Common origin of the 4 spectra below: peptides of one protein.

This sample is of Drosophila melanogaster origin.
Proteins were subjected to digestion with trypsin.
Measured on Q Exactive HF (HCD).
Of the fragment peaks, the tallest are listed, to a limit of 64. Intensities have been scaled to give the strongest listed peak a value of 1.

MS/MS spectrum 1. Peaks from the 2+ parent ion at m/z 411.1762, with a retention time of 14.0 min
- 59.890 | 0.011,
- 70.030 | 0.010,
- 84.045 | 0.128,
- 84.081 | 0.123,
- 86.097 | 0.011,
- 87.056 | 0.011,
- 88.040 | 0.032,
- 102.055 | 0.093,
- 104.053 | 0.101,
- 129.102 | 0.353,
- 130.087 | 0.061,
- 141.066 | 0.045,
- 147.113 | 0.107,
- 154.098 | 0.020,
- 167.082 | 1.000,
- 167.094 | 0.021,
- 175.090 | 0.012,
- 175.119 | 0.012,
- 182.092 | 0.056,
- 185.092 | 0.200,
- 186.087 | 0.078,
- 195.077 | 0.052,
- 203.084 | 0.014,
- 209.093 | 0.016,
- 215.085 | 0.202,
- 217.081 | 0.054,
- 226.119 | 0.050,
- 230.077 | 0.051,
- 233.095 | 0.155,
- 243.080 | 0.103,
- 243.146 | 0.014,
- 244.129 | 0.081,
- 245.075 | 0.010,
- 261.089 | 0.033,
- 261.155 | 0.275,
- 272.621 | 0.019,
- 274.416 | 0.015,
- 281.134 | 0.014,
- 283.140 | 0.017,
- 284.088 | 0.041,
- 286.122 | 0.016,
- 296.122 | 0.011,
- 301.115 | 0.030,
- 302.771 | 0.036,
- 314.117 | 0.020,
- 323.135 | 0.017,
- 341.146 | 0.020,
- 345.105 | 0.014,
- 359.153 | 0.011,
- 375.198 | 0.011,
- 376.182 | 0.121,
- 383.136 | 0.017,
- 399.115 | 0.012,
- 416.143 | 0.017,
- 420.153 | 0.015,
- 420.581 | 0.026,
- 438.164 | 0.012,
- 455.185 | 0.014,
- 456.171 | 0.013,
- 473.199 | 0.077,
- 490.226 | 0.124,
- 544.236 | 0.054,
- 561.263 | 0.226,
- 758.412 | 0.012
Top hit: EMANDNK
How sure: very strong
Annotation:
147.113  y(1)
261.155  y(2)
376.182  y(3)
490.226  y(4)
561.263  y(5)
281.134  y(5)^2
261.089  b(2)
129.102  y(1)-H2O
130.087  y(1)-NH3
243.146  y(2)-H2O
244.129  y(2)-NH3
359.153  y(3)-NH3
473.199  y(4)-NH3
544.236  y(5)-NH3
272.621  y(5)-NH3^2
243.080  b(2)-H2O
314.117  b(3)-H2O
102.055  a(1)
233.095  a(2)
301.115  internal AND
84.045  Imm-E-H2O
84.081  Imm-K-NH3
87.056  Imm-N
88.040  Imm-D
104.053  Imm-M

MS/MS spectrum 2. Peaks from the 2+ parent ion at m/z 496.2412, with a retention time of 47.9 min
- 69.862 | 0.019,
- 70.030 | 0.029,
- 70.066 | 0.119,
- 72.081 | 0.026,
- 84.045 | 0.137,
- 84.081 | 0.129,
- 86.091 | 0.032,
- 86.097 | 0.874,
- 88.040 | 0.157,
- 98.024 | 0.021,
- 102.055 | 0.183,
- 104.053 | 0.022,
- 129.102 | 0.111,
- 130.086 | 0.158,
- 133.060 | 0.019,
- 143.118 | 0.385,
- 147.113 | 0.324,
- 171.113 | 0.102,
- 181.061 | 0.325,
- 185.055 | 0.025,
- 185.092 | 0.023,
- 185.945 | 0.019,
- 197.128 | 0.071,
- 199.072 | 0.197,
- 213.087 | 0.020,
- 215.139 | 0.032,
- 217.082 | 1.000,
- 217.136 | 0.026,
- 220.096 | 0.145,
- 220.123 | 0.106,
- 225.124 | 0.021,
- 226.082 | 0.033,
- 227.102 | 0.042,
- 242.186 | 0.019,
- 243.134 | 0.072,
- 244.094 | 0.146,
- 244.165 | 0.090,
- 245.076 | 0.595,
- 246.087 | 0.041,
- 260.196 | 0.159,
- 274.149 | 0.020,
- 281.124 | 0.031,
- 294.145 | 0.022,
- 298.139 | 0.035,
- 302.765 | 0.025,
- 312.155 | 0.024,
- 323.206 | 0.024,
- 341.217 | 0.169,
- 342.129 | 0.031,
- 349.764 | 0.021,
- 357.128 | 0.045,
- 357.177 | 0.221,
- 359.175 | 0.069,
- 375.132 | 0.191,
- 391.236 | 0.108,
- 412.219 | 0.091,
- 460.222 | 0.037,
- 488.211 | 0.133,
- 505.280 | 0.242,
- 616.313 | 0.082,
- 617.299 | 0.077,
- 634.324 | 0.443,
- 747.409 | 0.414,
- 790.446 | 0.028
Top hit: DEIENMIK
How sure: very strong
Annotation:
147.113  y(1)
260.196  y(2)
391.236  y(3)
505.280  y(4)
634.324  y(5)
747.409  y(6)
245.076  b(2)
129.102  y(1)-H2O
130.086  y(1)-NH3
242.186  y(2)-H2O
616.313  y(5)-H2O
617.299  y(5)-NH3
88.040  a(1)
217.082  a(2)
215.139  internal EI-CO
225.124  internal EI-H2O
226.082  internal EN-H2O
243.134  internal EI
244.094  internal EN
357.177  internal IEN
359.175  internal NMI
375.132  internal ENM
84.045  Imm-E-H2O
84.081  Imm-K-NH3
86.097  Imm-L/I
102.055  Imm-E
104.053  Imm-M

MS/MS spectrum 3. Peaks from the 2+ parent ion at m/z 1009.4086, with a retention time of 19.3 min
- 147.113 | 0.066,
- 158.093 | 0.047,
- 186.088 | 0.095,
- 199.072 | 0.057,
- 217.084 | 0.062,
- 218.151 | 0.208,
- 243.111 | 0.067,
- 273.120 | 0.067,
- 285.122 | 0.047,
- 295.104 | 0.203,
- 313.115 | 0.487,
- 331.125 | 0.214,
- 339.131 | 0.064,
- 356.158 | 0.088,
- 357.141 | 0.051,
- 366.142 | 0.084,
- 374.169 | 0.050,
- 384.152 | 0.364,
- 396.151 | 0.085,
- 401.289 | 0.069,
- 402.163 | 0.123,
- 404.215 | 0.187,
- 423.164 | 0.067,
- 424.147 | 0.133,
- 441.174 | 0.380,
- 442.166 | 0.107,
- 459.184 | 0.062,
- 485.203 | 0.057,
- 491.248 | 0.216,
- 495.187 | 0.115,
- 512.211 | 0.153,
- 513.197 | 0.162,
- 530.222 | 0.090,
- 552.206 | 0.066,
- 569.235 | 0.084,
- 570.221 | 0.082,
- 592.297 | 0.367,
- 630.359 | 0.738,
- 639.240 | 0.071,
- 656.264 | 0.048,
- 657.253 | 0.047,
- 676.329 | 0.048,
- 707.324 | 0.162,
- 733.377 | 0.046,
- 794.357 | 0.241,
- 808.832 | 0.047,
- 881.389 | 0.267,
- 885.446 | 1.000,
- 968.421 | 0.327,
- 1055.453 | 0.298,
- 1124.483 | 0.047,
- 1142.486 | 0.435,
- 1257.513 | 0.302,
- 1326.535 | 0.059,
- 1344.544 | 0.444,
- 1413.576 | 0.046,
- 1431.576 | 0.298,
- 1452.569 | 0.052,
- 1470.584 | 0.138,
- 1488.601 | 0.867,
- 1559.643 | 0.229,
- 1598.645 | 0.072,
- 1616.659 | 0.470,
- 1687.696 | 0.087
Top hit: ESNAGAGSSDSSSSSDTSGEAK
How sure: very strong
Annotation:
147.113  y(1)
218.151  y(2)
404.215  y(4)
491.248  y(5)
592.297  y(6)
707.324  y(7)
794.357  y(8)
881.389  y(9)
968.421  y(10)
1055.453  y(11)
1142.486  y(12)
1257.513  y(13)
1344.544  y(14)
1431.576  y(15)
1488.601  y(16)
1559.643  y(17)
1616.659  y(18)
808.832  y(18)^2
1687.696  y(19)
217.084  b(2)
331.125  b(3)
402.163  b(4)
459.184  b(5)
530.222  b(6)
1124.483  y(12)-H2O
1326.535  y(14)-H2O
1413.576  y(15)-H2O
1470.584  y(16)-H2O
1598.645  y(18)-H2O
199.072  b(2)-H2O
313.115  b(3)-H2O
384.152  b(4)-H2O
441.174  b(5)-H2O
512.211  b(6)-H2O
513.197  b(6)-NH3
569.235  b(7)-H2O
570.221  b(7)-NH3
656.264  b(8)-H2O
657.253  b(8)-NH3
374.169  a(4)
158.093  internal NA-CO
186.088  internal NA
243.111  internal NAG
273.120  internal SNA

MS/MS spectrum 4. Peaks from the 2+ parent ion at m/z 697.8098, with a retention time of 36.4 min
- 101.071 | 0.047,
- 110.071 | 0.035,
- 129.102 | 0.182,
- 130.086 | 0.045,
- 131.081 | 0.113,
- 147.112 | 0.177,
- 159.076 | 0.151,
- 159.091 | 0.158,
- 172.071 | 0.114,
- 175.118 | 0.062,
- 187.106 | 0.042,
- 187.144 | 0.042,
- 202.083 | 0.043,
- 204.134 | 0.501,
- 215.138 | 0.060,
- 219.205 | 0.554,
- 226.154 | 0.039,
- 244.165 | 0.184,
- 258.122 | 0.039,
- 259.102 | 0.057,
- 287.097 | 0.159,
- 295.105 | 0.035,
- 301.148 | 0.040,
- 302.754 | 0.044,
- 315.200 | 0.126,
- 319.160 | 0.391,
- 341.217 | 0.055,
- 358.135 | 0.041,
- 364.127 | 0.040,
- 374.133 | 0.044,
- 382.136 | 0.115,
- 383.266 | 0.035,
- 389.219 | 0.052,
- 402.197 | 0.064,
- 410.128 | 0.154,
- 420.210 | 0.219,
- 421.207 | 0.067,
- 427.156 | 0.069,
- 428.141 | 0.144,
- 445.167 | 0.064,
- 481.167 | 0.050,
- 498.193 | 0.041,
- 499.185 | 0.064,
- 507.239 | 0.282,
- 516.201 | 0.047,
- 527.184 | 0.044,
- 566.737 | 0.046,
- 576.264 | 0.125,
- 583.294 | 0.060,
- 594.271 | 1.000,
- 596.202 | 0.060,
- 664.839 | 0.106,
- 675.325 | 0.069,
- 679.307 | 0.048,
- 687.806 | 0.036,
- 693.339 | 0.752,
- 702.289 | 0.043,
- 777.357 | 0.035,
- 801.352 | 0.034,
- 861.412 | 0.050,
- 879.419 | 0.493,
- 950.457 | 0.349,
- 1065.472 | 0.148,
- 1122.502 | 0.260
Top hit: ASNGDAWVSSTDGK
How sure: very strong
Annotation:
147.112  y(1)
204.134  y(2)
319.160  y(3)
420.210  y(4)
507.239  y(5)
594.271  y(6)
693.339  y(7)
879.419  y(8)
950.457  y(9)
1065.472  y(10)
1122.502  y(11)
159.076  b(2)
445.167  b(5)
516.201  b(6)
702.289  b(7)
801.352  b(8)
129.102  y(1)-H2O
130.086  y(1)-NH3
187.106  y(2)-NH3
301.148  y(3)-H2O
402.197  y(4)-H2O
576.264  y(6)-H2O
675.325  y(7)-H2O
861.412  y(8)-H2O
427.156  b(5)-H2O
428.141  b(5)-NH3
498.193  b(6)-H2O
131.081  a(2)
172.071  internal NG
202.083  internal SN
258.122  internal AW
259.102  internal SNG
287.097  internal NGD
358.135  internal NGDA
159.091  Imm-W

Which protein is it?
Heat shock 70 kDa protein cognate 5 (Hsc70-5, P29845).

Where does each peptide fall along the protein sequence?
ASNGDAWVSSTDGK (146-159), EMANDNK (492-498), DEIENMIK (556-563), ESNAGAGSSDSSSSSDTSGEAK (660-681).

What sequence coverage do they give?
A total of 51 of 686 residues (7%).